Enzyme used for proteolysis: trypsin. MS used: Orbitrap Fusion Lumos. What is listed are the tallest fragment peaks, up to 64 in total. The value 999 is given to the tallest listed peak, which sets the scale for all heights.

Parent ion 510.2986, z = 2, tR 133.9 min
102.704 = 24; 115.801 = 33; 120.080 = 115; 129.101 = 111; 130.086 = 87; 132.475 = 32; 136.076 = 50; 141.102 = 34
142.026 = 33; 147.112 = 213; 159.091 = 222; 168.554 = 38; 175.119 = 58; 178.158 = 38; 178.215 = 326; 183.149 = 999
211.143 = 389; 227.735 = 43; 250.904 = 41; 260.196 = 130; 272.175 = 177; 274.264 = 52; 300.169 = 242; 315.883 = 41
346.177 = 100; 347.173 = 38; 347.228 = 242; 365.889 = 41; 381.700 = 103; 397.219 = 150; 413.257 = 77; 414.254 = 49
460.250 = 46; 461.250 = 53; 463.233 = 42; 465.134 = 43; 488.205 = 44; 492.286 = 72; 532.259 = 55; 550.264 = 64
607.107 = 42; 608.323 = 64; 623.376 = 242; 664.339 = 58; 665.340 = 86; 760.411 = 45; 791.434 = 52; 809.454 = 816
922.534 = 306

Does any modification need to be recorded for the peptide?
None to report.

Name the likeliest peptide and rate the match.
PLWIYSLK
ID confidence: 0.99
Other candidates: none found

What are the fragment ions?
* 129.101 = y1-H2O
* 130.086 = y1-NH3
* 136.076 = imm. Y
* 147.112 = y1
* 159.091 = imm. W
* 183.149 = a2
* 211.143 = b2
* 260.196 = y2
* 272.175 = LW-CO internal
* 300.169 = LW internal
* 347.228 = y3
* 397.219 = b3
* 413.257 = LWI internal
* 463.233 = WIY internal
* 492.286 = y4-H2O
* 550.264 = WIYS internal
* 623.376 = y5
* 760.411 = b6
* 791.434 = y6-H2O
* 809.454 = y6
* 922.534 = y7

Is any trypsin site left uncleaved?
No site was missed.

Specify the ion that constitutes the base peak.
The peak at m/z 183.149 is the ion a2, which here means the first 2 residues (PL), charge 1+, minus CO.

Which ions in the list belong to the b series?
b2, b3 and b6.